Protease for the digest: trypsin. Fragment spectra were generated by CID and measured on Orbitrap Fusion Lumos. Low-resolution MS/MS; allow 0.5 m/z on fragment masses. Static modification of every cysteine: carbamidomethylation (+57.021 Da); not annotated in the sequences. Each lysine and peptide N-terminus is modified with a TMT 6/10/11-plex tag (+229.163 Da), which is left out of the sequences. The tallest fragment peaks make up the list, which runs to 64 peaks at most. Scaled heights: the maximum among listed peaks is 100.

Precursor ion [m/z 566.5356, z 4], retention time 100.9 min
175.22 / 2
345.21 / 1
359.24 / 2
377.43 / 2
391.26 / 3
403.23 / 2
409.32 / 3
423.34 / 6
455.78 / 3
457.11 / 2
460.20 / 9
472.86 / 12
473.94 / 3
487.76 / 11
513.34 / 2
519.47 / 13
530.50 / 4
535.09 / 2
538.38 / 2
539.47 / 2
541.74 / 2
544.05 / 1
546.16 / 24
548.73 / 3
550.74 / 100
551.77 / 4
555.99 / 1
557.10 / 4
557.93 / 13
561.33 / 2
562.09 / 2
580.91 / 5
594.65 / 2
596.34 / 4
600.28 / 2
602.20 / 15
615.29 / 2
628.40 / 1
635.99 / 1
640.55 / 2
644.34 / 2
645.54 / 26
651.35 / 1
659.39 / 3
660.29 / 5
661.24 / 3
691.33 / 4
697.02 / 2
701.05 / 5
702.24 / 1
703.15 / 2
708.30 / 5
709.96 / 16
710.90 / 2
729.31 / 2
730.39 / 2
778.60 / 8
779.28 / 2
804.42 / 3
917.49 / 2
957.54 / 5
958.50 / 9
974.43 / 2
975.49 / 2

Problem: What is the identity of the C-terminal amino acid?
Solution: Arginine, i.e. R.

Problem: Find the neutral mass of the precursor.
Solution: First m/z − 1.00728, then × 4: 2262.113 Da.

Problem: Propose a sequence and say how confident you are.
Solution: DDTM[Oxidation]HETEDVKEAIR
ID confidence: 99%

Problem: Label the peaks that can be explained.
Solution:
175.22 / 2 none
345.21 / 1 none
359.24 / 2 none
377.43 / 2 none
391.26 / 3 none
403.23 / 2 none
409.32 / 3 none
423.34 / 6 none
455.78 / 3 none
457.11 / 2 none
460.20 / 9 b2
472.86 / 12 y6^2
473.94 / 3 none
487.76 / 11 b6^2
513.34 / 2 none
519.47 / 13 y11^3
530.50 / 4 y7^2
535.09 / 2 none
538.38 / 2 none
539.47 / 2 none
541.74 / 2 none
544.05 / 1 none
546.16 / 24 none
548.73 / 3 none
550.74 / 100 none
551.77 / 4 none
555.99 / 1 none
557.10 / 4 none
557.93 / 13 none
561.33 / 2 none
562.09 / 2 none
580.91 / 5 none
594.65 / 2 none
596.34 / 4 none
600.28 / 2 none
602.20 / 15 y13^3
615.29 / 2 none
628.40 / 1 none
635.99 / 1 none
640.55 / 2 none
644.34 / 2 none
645.54 / 26 y9^2
651.35 / 1 none
659.39 / 3 none
660.29 / 5 b9^2
661.24 / 3 none
691.33 / 4 none
697.02 / 2 none
701.05 / 5 none
702.24 / 1 none
703.15 / 2 none
708.30 / 5 b4
709.96 / 16 b10^2 or y10^2
710.90 / 2 none
729.31 / 2 none
730.39 / 2 none
778.60 / 8 y11^2
779.28 / 2 none
804.42 / 3 none
917.49 / 2 none
957.54 / 5 none
958.50 / 9 none
974.43 / 2 none
975.49 / 2 none

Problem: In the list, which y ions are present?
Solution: y6, y7, y9, y11 and y13.

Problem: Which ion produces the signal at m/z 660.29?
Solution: m/z 660.29 is due to b9^2, that is, the first 9 residues (DDTMHETED), charge 2+.

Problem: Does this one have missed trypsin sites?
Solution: 1; cleavage was missed after K11.